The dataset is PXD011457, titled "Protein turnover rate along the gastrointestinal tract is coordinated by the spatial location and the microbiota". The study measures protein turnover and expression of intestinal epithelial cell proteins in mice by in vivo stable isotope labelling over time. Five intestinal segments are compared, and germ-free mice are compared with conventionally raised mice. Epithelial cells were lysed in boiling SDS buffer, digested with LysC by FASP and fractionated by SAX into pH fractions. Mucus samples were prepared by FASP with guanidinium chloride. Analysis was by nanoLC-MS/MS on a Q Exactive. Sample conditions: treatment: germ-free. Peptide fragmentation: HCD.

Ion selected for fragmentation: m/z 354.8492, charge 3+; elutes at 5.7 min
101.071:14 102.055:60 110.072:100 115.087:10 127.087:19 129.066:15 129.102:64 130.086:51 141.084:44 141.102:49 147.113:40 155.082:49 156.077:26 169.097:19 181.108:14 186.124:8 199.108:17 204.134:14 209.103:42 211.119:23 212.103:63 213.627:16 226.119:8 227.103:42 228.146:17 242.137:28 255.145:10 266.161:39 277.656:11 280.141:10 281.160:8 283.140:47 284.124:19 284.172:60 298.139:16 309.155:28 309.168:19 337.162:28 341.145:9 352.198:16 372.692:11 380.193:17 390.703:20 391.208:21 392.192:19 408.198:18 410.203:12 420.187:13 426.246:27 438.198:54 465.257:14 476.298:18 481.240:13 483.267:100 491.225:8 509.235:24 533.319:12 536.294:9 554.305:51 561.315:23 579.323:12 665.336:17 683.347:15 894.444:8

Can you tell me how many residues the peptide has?
Length: 12 residues.

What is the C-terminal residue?
K, that is, lysine.

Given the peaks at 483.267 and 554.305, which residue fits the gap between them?
The residue matching the gap of 71.038 is alanine (A), residue mass 71.037.

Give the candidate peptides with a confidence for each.
APGGPEAGAAHK
Reliability: 0.98

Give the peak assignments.
147.113 y1
284.172 y2
426.246 y4
213.627 y4^2+
483.267 y5
242.137 y5^2+
554.305 y6
277.656 y6^2+
683.347 y7
390.703 y8^2+
894.444 y10
169.097 b2
226.119 b3
283.140 b4
380.193 b5
509.235 b6
129.102 y1-H2O
130.086 y1-NH3
266.161 y2-H2O
665.336 y7-H2O
491.225 b6-H2O
141.102 a2
255.145 a4
352.198 a5
481.240 a6
101.071 AG-CO internal
127.087 PG-CO internal
129.066 AG internal
155.082 PG internal
181.108 AH-CO internal
199.108 PE-CO internal
209.103 AH internal
212.103 PGG internal
227.103 PE internal
280.141 AAH internal
284.124 GPE internal
298.139 PEA internal
309.155 PGGP internal
337.162 GAAH internal
341.145 GGPE internal
438.198 PGGPE internal
102.055 imm(E)
110.072 imm(H)

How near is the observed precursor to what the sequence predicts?
+0.3 ppm, based on a calculated m/z of 354.8491.

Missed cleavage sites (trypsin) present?
None were missed.

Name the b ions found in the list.
b2, b3, b4, b5 and b6.